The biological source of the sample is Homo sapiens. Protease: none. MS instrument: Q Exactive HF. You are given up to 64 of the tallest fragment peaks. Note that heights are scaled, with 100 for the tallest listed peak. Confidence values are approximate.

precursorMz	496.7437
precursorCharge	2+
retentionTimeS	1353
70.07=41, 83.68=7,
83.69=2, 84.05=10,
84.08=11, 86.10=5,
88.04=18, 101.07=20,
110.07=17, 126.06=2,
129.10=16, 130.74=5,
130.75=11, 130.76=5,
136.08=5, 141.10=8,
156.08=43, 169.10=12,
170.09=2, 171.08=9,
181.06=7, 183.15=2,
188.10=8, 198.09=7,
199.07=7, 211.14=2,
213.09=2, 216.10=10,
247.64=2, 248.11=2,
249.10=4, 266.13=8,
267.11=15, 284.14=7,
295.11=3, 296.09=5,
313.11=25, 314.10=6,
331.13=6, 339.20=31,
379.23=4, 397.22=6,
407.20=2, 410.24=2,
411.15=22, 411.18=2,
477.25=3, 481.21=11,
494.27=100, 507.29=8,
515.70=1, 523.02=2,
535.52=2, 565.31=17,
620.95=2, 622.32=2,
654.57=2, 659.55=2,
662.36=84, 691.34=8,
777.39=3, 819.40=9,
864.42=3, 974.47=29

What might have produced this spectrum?
QSDPAPLQH (almost certain, 99%)

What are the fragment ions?
156.08 y1 | 284.14 y2 | 397.22 y3 | 494.27 y4 | 247.64 y4++ | 565.31 y5 | 662.36 y6 | 777.39 y7 | 864.42 y8 | 216.10 b2 | 331.13 b3 | 266.13 y2-H2O | 267.11 y2-NH3 | 477.25 y4-NH3 | 198.09 b2-H2O | 199.07 b2-NH3 | 313.11 b3-H2O | 314.10 b3-NH3 | 411.15 b4-NH3 | 481.21 b5-H2O | 691.34 b7-H2O | 819.40 b8-H2O | 101.07 a1 | 188.10 a2 | 141.10 internal-PA-CO | 169.10 internal-PA | 183.15 internal-PL-CO | 211.14 internal-PL | 213.09 internal-DP | 339.20 internal-PLQ | 379.23 internal-PAPL | 410.24 internal-APLQ | 507.29 internal-PAPLQ | 70.07 imm(P) | 84.05 imm(Q-NH3) | 86.10 imm(L/I) | 88.04 imm(D) | 110.07 imm(H)

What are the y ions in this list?
y1, y2, y3, y4, y5, y6, y7 and y8.

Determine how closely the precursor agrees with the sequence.
Taking 496.7434 as the calculated m/z, the error equals +0.5 ppm.